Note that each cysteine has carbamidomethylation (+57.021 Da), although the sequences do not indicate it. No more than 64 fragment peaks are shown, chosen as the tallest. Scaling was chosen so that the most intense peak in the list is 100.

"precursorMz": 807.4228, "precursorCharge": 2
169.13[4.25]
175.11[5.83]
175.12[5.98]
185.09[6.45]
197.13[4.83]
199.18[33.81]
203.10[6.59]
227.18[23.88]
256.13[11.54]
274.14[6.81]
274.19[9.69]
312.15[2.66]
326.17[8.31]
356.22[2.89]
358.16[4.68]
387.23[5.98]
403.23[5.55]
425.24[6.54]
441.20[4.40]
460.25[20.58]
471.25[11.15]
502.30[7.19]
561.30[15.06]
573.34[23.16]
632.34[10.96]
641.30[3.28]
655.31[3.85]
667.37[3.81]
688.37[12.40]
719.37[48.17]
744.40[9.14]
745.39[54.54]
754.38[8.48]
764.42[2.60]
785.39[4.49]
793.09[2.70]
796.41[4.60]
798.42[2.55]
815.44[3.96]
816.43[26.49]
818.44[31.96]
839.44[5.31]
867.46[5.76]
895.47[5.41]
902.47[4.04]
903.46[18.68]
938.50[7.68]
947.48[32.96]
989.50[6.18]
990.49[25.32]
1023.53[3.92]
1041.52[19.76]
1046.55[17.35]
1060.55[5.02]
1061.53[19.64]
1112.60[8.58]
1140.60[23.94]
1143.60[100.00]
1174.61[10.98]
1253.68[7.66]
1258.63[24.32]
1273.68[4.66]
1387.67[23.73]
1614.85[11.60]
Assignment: LLEDPVEVSATPSTR, probability 99%
Chemical formula: C69H116N18O26; Monoisotopic mass: 1612.8308 Da; Matched intensity: 53%; Bonds covered: 11 of 14; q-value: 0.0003
Marked peaks:
175.12 y1
460.25 y4
561.30 y5
632.34 y6
719.37 y7
818.44 y8
947.48 y9
1046.55 y10
1143.60 y11
1258.63 y12
1387.67 y13
227.18 b2
356.22 b3
471.25 b4
667.37 b6
796.41 b7
199.18 a2
798.42 precursor-H2O^2
169.13 internal-PV-CO
185.09 internal-PS
197.13 internal-PV
312.15 internal-DPV
326.17 internal-PVE
358.16 internal-LED
425.24 internal-PVEV
441.20 internal-EDPV

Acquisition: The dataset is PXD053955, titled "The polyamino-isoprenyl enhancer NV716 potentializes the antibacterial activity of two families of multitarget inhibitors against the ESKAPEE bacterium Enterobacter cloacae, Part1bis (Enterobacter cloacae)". Organism of origin: Enterobacter cloacae. Conditions of this sample: strain: ATCC 23355; material: cell lysate; extract: streptavidin enrichment of click-labelled proteins. Proteins were cut into peptides with trypsin. Instrument = Q Exactive Plus. These are deconvoluted peaks, so an ion of higher charge, the precursor included, can appear at its 1+ m/z.